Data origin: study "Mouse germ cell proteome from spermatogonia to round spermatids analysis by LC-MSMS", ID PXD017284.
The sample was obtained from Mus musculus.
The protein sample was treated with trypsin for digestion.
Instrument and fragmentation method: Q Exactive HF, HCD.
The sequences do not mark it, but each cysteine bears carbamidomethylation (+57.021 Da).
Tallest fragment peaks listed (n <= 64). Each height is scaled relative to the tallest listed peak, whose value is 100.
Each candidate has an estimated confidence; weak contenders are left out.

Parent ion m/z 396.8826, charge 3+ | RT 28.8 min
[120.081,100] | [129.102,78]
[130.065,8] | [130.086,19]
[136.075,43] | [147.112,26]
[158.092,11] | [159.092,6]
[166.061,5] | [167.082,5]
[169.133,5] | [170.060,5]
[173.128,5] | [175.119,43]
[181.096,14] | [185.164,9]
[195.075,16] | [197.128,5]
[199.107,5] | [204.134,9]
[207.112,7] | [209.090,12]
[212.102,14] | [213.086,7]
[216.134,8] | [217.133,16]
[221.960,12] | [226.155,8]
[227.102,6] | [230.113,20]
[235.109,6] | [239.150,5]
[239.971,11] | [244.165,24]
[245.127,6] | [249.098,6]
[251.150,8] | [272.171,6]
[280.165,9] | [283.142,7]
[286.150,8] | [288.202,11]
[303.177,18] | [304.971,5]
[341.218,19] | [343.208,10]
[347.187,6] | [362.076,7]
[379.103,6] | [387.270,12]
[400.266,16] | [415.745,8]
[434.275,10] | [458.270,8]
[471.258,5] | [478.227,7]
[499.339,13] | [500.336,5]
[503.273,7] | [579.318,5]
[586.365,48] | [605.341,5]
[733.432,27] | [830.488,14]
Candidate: TQEPFSVRPK, probability 99%
Modified residues: none
Molecular formula: C53H85N15O16
Monoisotopic mass: 1187.6299 Da
Precursor error: -3.3 ppm
Intensity explained: 49%
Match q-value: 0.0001
Measured neutral mass: 1187.626 Da
Order taken from the database: T1-Q2
Peak annotations: 120.08: Imm-F | 129.10: y1-H2O+ | 586.37: y5+ | 733.43: y6+ | 147.11: y1+ | 244.17: y2+ | 230.11: b2+ | 130.09: y1-NH3+ | 400.27: y3+ | 212.10: b2-H2O+ | 830.49: y7+ | 499.34: y4+ | 343.21: int SVR | 226.16: y2-H2O+ | 415.75: y7++ | 213.09: b2-NH3+ | 471.26: y8-H2O++